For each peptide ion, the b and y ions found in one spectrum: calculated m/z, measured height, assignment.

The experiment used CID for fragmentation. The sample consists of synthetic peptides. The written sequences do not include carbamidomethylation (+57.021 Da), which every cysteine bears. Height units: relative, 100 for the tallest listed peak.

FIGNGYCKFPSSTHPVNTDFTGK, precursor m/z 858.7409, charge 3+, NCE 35
261.16	3	b2
284.14	2	y5++
305.18	3	y3
318.18	1	b3
334.67	1	y6++
432.22	2	b4
441.22	3	y8++
452.25	15	y4
489.75	6	y9++
544.26	1	b9++
558.28	7	y10++
567.28	2	y5
608.80	2	y11++
636.30	4	b11++
652.31	7	b6
652.32	7	y12++
668.33	4	y6
695.83	4	y13++
730.34	6	b13++
744.36	27	y14++
782.37	12	y7
798.87	21	b14++
812.34	4	b7
817.89	13	y15++
847.39	35	b15++
881.44	8	y8
881.94	8	y16++
896.93	3	b16++
940.43	6	b8
953.95	8	b17++
961.96	8	y17++
978.49	87	y9
1004.47	4	b18++
1043.49	16	y18++
1061.99	35	b19++
1072.00	8	y19++
1087.50	10	b9
1115.55	6	y10
1135.52	5	b20++
1157.53	100	y21++
1184.56	2	b10
1186.04	3	b21++
1214.55	15	b22++
1216.60	3	y11
1271.59	2	b11
1303.63	2	y12
1358.62	2	b12
1390.66	1	y13
1459.67	3	b13
1487.71	3	y14
1596.73	3	b14
1634.78	1	y15
1693.78	1	b15

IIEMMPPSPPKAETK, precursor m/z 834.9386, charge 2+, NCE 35
248.16	1	y2
356.22	6	b3
377.20	1	y3
385.72	1	y7++
429.24	2	y8++
448.24	1	y4
487.26	13	b4
526.29	13	y10++
576.34	1	y5
591.81	3	y11++
611.32	1	b11++
618.30	9	b5
657.33	2	y12++
673.39	1	y6
711.36	1	b13++
715.35	1	b6
721.85	8	y13++
761.89	3	b14++
770.44	11	y7
778.40	4	y14++
812.40	3	b7
857.47	3	y8
899.44	3	b8
954.53	7	y9
996.49	1	b9
1051.58	100	y10
1093.54	1	b10
1182.62	6	y11
1221.64	1	b11
1292.67	1	b12
1313.66	2	y12
1421.72	5	b13
1442.70	2	y13
1522.76	1	b14

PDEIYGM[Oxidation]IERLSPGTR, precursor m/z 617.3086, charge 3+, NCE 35
175.12	1	y1
213.09	8	b2
259.14	1	y5++
276.17	1	y2
333.19	1	y3
342.13	15	b3
393.73	3	y7++
430.24	7	y4
455.21	11	b4
458.25	2	y8++
514.80	2	y9++
517.27	3	y5
588.31	6	y10++
610.78	5	b10++
616.82	1	y11++
618.28	1	b5
630.36	2	y6
667.33	8	b11++
675.30	1	b6
698.36	100	y12++
710.84	5	b12++
754.90	40	y13++
759.37	1	b13++
786.46	2	y7
787.88	10	b14++
819.42	61	y14++
822.33	1	b7
838.40	1	b15++
876.93	40	y15++
915.50	1	y8
935.42	1	b8
1028.58	1	y9
1064.46	1	b9
1175.62	1	y10
1220.56	1	b10
1420.68	1	b12

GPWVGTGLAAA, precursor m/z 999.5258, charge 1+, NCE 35
341.16	2	b3
345.21	1	y4
402.23	1	y5
440.23	3	b4
497.25	2	b5
503.28	3	y6
560.30	11	y7
598.30	6	b6
655.32	4	b7
659.37	11	y8
768.40	22	b8
839.44	52	b9
845.45	5	y9
910.48	100	b10
942.50	1	y10

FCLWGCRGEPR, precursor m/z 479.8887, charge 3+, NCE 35
175.12	4	y1
201.11	8	y3++
272.17	18	y2
308.11	21	b2
387.69	3	y6++
401.21	2	y3
416.20	22	y7++
421.19	7	b3
458.24	12	y4
490.72	1	b7++
509.24	37	y8++
519.23	2	b8++
565.78	100	y9++
583.75	18	b9++
607.27	3	b4
632.27	2	b10++
645.80	22	y10++
664.29	2	b5
774.37	2	y6
824.32	1	b6
831.39	6	y7
980.42	1	b7

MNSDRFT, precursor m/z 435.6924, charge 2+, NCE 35
246.09	37	b2
267.13	3	y2
302.63	1	b5++
313.15	1	y5++
333.12	5	b3
370.17	2	y6++
376.16	8	b6++
423.24	5	y3
448.15	1	b4
538.26	12	y4
604.25	4	b5
625.29	100	y5
739.34	43	y6
751.32	14	b6

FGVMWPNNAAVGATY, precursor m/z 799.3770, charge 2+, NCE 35
283.13	16	y2
304.17	7	b3
354.17	2	y3
411.19	12	y4
435.21	12	b4
510.26	15	y5
581.29	10	y6
621.29	81	b5
652.33	24	y7
718.34	10	b6
766.37	6	y8
832.38	4	b7
880.42	3	y9
946.42	9	b8
977.47	100	y10
1017.46	13	b9
1088.50	31	b10
1163.55	21	y11
1187.57	51	b11
1244.59	6	b12
1294.59	3	y12
1315.63	36	b13
1393.66	1	y13
1416.67	3	b14